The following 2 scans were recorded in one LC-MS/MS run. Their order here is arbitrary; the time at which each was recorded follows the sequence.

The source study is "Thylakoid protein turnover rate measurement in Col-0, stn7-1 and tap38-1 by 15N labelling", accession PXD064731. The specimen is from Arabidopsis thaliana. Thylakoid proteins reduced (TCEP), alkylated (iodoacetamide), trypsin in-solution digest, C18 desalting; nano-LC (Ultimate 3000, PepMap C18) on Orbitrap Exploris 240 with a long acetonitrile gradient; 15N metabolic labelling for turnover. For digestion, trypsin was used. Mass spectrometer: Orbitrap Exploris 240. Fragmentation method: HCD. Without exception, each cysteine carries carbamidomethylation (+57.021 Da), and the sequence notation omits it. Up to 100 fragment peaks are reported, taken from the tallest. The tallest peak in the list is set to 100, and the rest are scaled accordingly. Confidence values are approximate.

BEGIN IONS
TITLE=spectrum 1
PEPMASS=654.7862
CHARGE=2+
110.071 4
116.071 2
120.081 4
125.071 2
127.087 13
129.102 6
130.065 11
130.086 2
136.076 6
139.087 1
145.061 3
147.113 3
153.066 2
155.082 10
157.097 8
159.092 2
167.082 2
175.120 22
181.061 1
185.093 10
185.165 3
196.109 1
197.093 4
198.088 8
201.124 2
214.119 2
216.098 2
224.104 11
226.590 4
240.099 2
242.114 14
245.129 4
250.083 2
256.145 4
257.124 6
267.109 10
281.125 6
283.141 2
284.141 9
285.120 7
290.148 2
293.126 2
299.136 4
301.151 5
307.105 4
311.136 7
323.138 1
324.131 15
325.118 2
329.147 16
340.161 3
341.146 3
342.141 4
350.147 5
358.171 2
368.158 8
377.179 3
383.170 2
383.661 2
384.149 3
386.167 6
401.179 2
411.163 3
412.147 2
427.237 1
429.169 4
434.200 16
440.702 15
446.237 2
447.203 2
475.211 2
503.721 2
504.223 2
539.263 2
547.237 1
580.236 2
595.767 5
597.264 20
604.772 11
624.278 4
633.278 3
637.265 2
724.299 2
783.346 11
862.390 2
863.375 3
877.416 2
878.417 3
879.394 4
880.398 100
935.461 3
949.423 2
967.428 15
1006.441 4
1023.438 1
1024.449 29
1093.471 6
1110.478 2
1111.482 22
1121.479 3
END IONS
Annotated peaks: 175.120 = y(1), 290.148 = y(2), 377.179 = y(3), 434.200 = y(4), 597.264 = y(5), 783.346 = y(6), 880.398 = y(7), 440.702 = y(7)^2, 967.428 = y(8), 1024.449 = y(9), 1111.482 = y(10), 604.772 = y(11)^2, 198.088 = b(2), 285.120 = b(3), 342.141 = b(4), 429.169 = b(5), 580.236 = y(5)-NH3, 383.170 = y(6)-H2O^2, 383.661 = y(6)-NH3^2, 862.390 = y(7)-H2O, 863.375 = y(7)-NH3, 949.423 = y(8)-H2O, 475.211 = y(8)-H2O^2, 1006.441 = y(9)-H2O, 503.721 = y(9)-H2O^2, 1093.471 = y(10)-H2O, 547.237 = y(10)-H2O^2, 595.767 = y(11)-H2O^2, 267.109 = b(3)-H2O, 324.131 = b(4)-H2O, 411.163 = b(5)-H2O, 257.124 = a(3), 401.179 = a(5), 145.061 = internal SG, 157.097 = internal PS-CO, 167.082 = internal PS-H2O, 185.093 = internal PS, 224.104 = internal PSG-H2O, 242.114 = internal PSG, 256.145 = internal PW-CO, 284.141 = internal PW, 329.147 = internal PSGS, 447.203 = internal PWY, 504.223 = internal PWYG, 136.076 = Imm-Y, 159.092 = Imm-W
Call: [+43.0058]-GPSGSPWYGSDR
ID confidence: fairly high
Also possible: none
RT: 39.0 min

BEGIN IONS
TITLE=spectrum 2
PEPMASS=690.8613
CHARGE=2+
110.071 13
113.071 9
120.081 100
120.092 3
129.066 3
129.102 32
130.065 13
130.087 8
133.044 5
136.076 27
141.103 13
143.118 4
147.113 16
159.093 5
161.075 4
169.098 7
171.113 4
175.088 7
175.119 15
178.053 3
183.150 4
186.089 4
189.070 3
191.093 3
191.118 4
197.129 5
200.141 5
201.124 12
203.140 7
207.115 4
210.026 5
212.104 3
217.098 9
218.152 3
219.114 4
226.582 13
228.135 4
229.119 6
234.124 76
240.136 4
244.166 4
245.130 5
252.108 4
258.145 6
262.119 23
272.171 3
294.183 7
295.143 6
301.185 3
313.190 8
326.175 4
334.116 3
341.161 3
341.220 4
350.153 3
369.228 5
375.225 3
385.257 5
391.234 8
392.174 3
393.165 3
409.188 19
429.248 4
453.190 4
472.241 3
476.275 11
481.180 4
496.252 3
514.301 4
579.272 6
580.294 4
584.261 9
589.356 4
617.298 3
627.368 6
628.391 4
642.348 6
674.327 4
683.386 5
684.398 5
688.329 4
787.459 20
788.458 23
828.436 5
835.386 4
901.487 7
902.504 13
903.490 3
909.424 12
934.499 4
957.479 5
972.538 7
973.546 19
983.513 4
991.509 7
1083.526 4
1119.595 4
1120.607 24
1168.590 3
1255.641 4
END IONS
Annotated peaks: 147.113 = y(1), 375.225 = y(3), 476.275 = y(4), 589.356 = y(5), 787.459 = y(7), 972.538 = y(9), 262.119 = b(2), 409.188 = b(3), 129.102 = y(1)-H2O, 130.087 = y(1)-NH3, 258.145 = y(2)-H2O, 234.124 = a(2), 120.081 = Imm-F
Call: NFFANPTITVEK
ID confidence: high
Also possible: none
RT: 45.9 min